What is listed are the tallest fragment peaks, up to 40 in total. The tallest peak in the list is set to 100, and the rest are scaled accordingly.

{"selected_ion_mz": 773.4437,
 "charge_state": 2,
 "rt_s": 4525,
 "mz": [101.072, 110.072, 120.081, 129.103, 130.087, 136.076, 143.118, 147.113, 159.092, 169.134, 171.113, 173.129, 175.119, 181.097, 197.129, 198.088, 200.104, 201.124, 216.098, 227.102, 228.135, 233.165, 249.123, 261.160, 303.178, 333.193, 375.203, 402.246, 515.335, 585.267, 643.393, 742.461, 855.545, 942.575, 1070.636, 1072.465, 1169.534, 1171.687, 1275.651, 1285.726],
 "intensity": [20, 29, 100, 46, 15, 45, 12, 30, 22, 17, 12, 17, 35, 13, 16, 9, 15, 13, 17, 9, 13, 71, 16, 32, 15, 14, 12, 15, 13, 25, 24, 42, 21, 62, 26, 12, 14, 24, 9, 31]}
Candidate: FINTQSIVQLVQR
Assignment confidence: 99%
PTMs: none
Formula: C69H116N20O20
Calculated monoisotopic mass: 1544.8675 Da
Matched intensity: 62%
Cleavages seen: 11 of 12
From protein: Acetyl-CoA carboxylase 2 (ACACB, O00763)
Organism: Homo sapiens
Precursor neutral mass: 1544.873 Da
Order not shown by the fragments: F1-I2
Peaks accounted for: Imm-Q 101.072; Imm-F 120.081; int(SI-CO) 173.129; y1 175.119; int(NT-H2O) 198.088; int(SI) 201.124; int(NT) 216.098; int(IN) 228.135; a2 233.165; b2 261.160; y2 303.178; b3 375.203; y3 402.246; y4 515.335; y5 643.393; y6 742.461; y7 855.545; y8 942.575; y9 1070.636; y10 1171.687; y11 1285.726

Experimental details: The sample analysed here came from Homo sapiens. Peptide fragmentation: HCD.